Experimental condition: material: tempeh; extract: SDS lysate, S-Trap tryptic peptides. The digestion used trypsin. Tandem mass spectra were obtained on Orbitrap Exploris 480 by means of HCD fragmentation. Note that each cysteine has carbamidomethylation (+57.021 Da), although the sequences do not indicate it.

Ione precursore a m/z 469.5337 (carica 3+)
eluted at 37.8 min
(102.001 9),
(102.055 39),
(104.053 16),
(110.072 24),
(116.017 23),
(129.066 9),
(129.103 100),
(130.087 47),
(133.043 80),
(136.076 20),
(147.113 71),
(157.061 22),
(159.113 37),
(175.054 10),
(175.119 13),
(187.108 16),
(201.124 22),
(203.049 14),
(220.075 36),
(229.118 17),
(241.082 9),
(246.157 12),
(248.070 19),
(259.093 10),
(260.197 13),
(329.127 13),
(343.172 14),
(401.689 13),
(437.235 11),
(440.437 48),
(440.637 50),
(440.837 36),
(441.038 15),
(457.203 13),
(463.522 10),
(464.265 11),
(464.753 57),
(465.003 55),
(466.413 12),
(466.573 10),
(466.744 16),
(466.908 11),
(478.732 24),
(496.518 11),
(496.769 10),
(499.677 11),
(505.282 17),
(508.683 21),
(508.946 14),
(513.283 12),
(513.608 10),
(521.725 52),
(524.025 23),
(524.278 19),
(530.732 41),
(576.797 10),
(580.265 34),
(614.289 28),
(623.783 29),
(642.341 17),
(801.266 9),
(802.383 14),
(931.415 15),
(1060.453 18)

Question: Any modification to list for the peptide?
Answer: The answer is no.

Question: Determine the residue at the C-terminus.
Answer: Lysine, K.

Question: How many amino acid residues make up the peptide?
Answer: 11 residues.

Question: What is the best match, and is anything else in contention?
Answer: CSVEECHNMIK
Confidence in the match: very strong, 99%

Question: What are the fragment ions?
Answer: 102.06 [E immonium] | 104.05 [M immonium] | 110.07 [H immonium] | 129.10 [y(1)-H2O] | 130.09 [y(1)-NH3] | 133.04 [a(1)] | 147.11 [y(1)] | 159.11 [internal SV-CO] | 187.11 [internal SV] | 201.12 [internal VE-CO] | 220.08 [a(2)] | 229.12 [internal VE] | 241.08 [internal EE-H2O] | 248.07 [b(2)] | 259.09 [internal EE] | 260.20 [y(2)] | 329.13 [b(3)-H2O] | 401.69 [y(6) 2+] | 457.20 [y(7)-H2O 2+] | 499.68 [b(8)-H2O 2+] | 505.28 [y(4)] | 508.68 [b(8) 2+] | 521.73 [y(8)-H2O 2+] | 530.73 [y(8) 2+] | 580.27 [y(9) 2+] | 623.78 [y(10) 2+] | 642.34 [y(5)] | 931.42 [y(7)] | 1060.45 [y(8)]

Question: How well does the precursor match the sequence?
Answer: Using the theoretical m/z of 469.5336, one obtains an error of +0.3 ppm.